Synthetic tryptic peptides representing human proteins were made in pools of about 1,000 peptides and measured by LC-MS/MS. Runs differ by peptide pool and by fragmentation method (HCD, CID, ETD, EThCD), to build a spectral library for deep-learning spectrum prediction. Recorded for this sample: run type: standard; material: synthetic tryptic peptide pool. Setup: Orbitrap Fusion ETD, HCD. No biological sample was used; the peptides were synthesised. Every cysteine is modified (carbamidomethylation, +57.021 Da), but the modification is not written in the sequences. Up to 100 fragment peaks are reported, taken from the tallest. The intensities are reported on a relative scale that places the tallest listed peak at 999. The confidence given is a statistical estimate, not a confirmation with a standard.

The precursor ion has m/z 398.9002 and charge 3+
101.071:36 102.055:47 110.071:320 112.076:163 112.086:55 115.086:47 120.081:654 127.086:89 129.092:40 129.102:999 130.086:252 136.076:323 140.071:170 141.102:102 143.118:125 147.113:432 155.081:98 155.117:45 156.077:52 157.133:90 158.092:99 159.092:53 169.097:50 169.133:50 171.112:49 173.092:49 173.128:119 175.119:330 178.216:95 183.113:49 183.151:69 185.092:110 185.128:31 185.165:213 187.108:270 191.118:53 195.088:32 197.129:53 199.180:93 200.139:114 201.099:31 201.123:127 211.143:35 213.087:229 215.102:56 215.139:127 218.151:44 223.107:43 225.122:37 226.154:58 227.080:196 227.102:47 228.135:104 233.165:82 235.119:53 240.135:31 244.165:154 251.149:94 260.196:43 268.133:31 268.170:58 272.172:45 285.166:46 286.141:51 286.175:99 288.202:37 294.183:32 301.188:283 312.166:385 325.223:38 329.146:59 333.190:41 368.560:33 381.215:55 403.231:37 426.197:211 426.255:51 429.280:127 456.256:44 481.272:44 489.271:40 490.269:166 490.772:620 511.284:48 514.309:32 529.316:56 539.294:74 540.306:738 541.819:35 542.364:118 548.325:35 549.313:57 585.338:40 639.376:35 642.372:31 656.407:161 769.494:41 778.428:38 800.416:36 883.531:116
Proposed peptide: PDVNLNLKGPK
Probability correct: 0.99
Next best: none
PTMs: none; Theoretical neutral mass: 1193.6768 Da; Error: +1.6 ppm; Intensity explained: 36%; Bond coverage: 10 of 10; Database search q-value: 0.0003; Cleavage: one end was not made by the enzyme
Explained peaks: 129.102 [y1-H2O]; 130.086 [y1-NH3]; 147.113 [y1]; 185.092 [a2]; 213.087 [b2]; 215.139 [y4++]; 226.154 [y2-H2O]; 244.165 [y2]; 301.188 [y3]; 329.146 [internal DVN]; 426.197 [b4]; 429.280 [y4]; 540.306 [y10-H2O++]; 542.364 [y5]; 549.313 [y10++]; 639.376 [y6-NH3]; 656.407 [y6]; 769.494 [y7]; 883.531 [y8]